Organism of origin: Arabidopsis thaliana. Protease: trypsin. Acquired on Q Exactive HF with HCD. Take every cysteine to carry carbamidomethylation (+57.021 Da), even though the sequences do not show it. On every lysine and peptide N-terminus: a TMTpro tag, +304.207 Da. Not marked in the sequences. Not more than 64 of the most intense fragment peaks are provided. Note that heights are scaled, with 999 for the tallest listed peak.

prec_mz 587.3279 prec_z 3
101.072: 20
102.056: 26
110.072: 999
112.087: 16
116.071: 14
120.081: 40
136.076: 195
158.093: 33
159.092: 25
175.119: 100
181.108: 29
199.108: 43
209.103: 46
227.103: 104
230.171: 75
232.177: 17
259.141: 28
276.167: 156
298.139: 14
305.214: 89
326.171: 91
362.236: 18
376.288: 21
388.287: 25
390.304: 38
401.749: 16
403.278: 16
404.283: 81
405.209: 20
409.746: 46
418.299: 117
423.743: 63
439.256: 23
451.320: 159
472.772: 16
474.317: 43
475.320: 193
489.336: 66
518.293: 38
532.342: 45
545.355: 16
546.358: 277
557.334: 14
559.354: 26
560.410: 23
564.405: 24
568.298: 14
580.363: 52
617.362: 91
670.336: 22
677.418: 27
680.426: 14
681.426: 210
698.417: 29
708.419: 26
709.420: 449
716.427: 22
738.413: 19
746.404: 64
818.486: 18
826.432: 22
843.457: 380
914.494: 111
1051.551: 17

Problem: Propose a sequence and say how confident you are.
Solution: LAGYHAPEVLETR, probability 0.99

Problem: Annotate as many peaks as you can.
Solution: 102.06: imm(E), 110.07: imm(H), 112.09: imm(R-NH3), 136.08: imm(Y), 158.09: y1-NH3, 175.12: y1, 181.11: int(HA-CO), 199.11: int(PE-CO), 209.10: int(HA), 227.10: int(PE), 259.14: y2-NH3, 276.17: y2, 298.14: int(APE), 305.21: cleaved tag, 326.17: int(PEV), 390.30: a1, 405.21: y3, 418.30: b1, 423.74: b5²⁺, 439.26: int(PEVL), 489.34: b2, 518.29: y4, 546.36: b3, 568.30: int(PEVLE), 617.36: y5, 681.43: a4, 709.42: b4, 746.40: y6, 826.43: y7-NH3, 843.46: y7, 914.49: y8, 1051.55: y9